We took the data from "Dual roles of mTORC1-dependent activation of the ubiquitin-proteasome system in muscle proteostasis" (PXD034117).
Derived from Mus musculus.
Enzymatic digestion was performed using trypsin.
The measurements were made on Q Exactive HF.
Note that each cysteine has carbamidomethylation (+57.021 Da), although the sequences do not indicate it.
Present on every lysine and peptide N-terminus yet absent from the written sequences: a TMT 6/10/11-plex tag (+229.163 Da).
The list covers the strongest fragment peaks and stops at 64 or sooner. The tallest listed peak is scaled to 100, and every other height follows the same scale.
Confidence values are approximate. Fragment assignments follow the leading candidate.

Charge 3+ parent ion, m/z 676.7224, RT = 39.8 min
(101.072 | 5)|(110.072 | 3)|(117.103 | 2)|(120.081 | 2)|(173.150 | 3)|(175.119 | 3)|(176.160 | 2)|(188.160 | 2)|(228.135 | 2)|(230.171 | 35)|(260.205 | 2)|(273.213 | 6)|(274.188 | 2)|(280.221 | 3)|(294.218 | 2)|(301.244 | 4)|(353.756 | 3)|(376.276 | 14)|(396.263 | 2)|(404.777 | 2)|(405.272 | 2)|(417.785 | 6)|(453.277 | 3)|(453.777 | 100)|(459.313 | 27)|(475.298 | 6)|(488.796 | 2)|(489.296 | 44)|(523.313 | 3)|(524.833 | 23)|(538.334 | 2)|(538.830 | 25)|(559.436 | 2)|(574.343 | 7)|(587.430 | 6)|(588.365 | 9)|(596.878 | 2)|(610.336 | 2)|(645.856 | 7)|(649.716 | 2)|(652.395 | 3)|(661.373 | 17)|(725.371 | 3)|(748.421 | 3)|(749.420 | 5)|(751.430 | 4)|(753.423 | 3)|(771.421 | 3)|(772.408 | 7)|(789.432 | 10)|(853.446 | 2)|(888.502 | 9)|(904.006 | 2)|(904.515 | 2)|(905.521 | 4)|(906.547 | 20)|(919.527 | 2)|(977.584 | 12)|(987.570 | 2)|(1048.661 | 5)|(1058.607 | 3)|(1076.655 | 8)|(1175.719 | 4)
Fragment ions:
101.072,imm(Q)
120.081,imm(F)
228.135,internal VQ
230.171,whole tag
294.218,b_1^2+
376.276,y_1
396.263,b_3^2+
453.777,b_4^2+
459.313,y_2-CH4SO
489.296,b_5^2+
523.313,y_2
538.830,b_6^2+
559.436,a_1
574.343,y_3-CH4SO
587.430,b_1
588.365,b_7^2+
652.395,b_8^2+
661.373,y_4-CH4SO
725.371,y_4
753.423,b_10^2+
789.432,y_5-CH4SO
888.502,y_6-CH4SO
906.547,b_4
977.584,b_5
987.570,y_7-CH4SO
1048.661,a_6
1058.607,y_8-CH4SO
1076.655,b_6
1175.719,b_7
Hits:
1) KFGDAVVQSDM[+15.9949]K: 99%
Modifications: oxidation on M11
Formula: C81[13C]12H153N18[15N]3O26S
Theoretical neutral mass: 2027.1330 Da
Bonds covered: 9 of 11